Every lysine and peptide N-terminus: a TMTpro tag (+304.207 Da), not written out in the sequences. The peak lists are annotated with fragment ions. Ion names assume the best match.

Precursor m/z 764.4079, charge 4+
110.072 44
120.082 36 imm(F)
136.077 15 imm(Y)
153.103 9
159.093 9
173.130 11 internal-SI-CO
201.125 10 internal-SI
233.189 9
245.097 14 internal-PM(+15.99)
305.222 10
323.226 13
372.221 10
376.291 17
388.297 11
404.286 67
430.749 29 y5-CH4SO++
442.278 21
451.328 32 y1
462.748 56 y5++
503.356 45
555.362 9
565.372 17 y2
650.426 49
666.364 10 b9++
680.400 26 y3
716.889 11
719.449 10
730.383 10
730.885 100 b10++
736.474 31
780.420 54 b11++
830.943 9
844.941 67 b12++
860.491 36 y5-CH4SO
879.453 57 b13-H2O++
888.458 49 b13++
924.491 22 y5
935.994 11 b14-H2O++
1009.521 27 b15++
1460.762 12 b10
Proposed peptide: IREYFGGFGEVESIELPM(+15.99)DNK
P(correct): 99%
Molecular formula: C125[13C]14H214N28[15N]4O42S
Calculated mass: 3053.5665 Da
Precursor error: +11.8 ppm
Backbone bonds with an ion: 10 of 20
Protein match: Heterogeneous nuclear ribonucleoprotein D0 (Hnrnpd, Q60668)
Location: 198-218
Organism: Mus musculus

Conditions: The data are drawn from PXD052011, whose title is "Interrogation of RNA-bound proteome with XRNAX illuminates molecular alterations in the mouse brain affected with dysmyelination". organism=Mus musculus. Sample details: material: whole brain. The digesting enzyme was trypsin. Acquired on Q Exactive HF-X with HCD.